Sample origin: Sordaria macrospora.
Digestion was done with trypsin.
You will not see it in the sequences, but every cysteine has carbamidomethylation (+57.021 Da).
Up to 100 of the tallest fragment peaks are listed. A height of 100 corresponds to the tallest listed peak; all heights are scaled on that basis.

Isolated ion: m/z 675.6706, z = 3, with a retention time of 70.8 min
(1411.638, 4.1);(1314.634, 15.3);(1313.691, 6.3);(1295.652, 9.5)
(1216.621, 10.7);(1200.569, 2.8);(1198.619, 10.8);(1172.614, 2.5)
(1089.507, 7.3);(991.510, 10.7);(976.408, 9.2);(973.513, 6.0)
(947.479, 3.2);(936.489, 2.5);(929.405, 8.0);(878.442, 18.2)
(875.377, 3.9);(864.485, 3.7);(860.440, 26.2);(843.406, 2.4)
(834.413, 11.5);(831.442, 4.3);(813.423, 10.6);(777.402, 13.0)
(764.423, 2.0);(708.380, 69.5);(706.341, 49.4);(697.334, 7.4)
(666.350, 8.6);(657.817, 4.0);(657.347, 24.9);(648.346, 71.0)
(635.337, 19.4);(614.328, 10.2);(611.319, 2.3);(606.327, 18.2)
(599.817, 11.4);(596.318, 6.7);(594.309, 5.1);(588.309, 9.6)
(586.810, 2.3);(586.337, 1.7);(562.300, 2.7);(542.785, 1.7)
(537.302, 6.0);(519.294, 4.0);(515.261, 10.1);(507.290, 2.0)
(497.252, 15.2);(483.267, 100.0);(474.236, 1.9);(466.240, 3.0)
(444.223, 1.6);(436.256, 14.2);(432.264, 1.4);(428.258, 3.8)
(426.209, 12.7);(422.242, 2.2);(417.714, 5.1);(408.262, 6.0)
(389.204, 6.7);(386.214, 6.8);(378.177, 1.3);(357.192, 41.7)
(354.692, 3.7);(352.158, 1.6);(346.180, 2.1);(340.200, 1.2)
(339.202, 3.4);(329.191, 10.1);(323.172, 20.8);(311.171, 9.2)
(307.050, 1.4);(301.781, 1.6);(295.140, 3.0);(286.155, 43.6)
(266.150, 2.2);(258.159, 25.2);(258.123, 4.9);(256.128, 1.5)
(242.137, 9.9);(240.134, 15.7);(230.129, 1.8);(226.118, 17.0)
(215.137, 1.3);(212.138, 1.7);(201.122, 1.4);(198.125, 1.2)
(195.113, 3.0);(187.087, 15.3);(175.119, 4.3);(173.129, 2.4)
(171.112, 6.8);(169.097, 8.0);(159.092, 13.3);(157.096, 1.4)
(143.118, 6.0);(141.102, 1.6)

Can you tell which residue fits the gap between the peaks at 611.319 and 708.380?
It works out to 97.061, which fits proline (P) (residue mass 97.053).

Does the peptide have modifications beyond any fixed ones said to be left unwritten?
Yes. To report: phosphorylation on S12.

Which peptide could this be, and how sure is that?
VWAVSAPPQLTS(+79.97)PQPGPGR
ID confidence: 99%

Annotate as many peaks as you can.
AP-CO internal	141.102
AV-CO internal	143.118
imm W	159.092
AP internal	169.097
AV internal	171.112
y1	175.119
PP internal	195.113
PQ-CO internal	198.125
LT internal	215.137
PQ internal	226.118
WA-CO internal	230.129
y5++	242.137
SAP internal	256.128
WA internal	258.123
a2	258.159
APP internal	266.150
b2	286.155
PPQ internal	323.172
y3	329.191
PQL internal	339.202
y7-NH3++	346.180
y7++	354.692
b3	357.192
y4	386.214
y8-H3PO4++	389.204
PPQL internal	436.256
WAVS internal	444.223
y5-NH3	466.240
y5	483.267
PPQLT internal	537.302
a6	586.337
b6-H2O	596.318
y6	611.319
b6	614.328
y13-H3PO4++	657.347
y12++	657.817
y13-H2O++	697.334
y13++	706.341
y7	708.380
y8-H3PO4	777.402
y8	875.377
y9-H3PO4	878.442
b9	936.489
y10	1089.507
y13-H3PO4	1313.691
y12	1314.634

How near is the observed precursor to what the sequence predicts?
The theoretical m/z is 675.6700, which gives an error of +0.9 ppm.

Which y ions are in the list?
y1, y3, y4, y5, y6, y7, y8, y10, y12 and y13.

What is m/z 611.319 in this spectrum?
That peak, m/z 611.319, is y6: the last 6 residues (QPGPGR), charge 1+.